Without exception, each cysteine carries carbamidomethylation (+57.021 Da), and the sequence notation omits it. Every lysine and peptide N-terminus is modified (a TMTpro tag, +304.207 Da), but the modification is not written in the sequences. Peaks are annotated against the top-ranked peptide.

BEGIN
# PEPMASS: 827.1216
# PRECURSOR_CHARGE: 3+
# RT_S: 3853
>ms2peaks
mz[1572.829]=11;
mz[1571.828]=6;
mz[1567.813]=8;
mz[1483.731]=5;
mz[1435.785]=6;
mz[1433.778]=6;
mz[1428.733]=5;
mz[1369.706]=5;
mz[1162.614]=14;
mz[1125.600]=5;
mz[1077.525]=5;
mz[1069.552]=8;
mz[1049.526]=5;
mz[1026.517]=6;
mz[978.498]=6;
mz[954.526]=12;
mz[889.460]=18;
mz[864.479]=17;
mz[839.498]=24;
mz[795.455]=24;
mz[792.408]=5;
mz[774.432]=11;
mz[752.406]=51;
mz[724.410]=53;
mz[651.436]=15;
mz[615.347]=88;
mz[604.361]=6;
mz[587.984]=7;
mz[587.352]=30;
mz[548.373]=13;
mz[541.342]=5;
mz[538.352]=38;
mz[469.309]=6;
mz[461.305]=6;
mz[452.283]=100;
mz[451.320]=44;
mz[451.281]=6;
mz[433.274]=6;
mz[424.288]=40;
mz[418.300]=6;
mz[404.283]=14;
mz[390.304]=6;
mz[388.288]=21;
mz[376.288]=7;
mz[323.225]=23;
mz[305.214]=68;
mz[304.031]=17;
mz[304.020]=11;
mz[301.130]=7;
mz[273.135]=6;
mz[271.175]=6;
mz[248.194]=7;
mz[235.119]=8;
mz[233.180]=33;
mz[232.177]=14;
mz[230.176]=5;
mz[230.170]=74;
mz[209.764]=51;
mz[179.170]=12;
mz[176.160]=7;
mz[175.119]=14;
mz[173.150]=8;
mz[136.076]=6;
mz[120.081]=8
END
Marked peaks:
ion	m/z
y1 +K	451.32
y2 +S	538.35
y3 +L	651.44
y5 +GM	839.50
y6 +D	954.53
y7 +D	1069.55
y10^2 +PEK	864.48
b1 +F	452.28
b2 +Y	615.35
b3 +H	752.41
b5 +PE	978.50
a1	424.29
a2	587.35
a3	724.41
int HP	235.12
int YH-28	273.14
int YH	301.13
int PEKD	774.43
int EKDD	792.41
int PEKDD	889.46
Imm-F	120.08
Imm-Y	136.08
tag ion	305.21
Putative IDs:
  FYHPEKDDGMLSK: 98%
Modifications: only the fixed ones
Formula: C94[13C]21H178N20[15N]6O31S
Monoisotopic mass: 2478.3399 Da
Precursor mass error: +1.3 ppm
Explained intensity: 57%
Source protein: Complement C3 (C3, P01026)
Location: 1492-1504
Order taken from the database: P4-E5, G9-M10

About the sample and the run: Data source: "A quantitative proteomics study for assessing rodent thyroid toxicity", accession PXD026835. The analysed material came from Rattus norvegicus. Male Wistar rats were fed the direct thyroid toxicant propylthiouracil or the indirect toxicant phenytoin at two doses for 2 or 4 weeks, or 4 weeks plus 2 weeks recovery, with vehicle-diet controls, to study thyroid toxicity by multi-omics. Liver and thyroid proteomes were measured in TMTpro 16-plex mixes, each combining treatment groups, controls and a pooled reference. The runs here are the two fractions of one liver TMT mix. Recorded for this sample: strain: Wistar (RjHan:WI), male; material: liver; fraction: 1. Peptides were generated by digestion with trypsin. Instrument used: Q Exactive HF. Fragmentation used: HCD.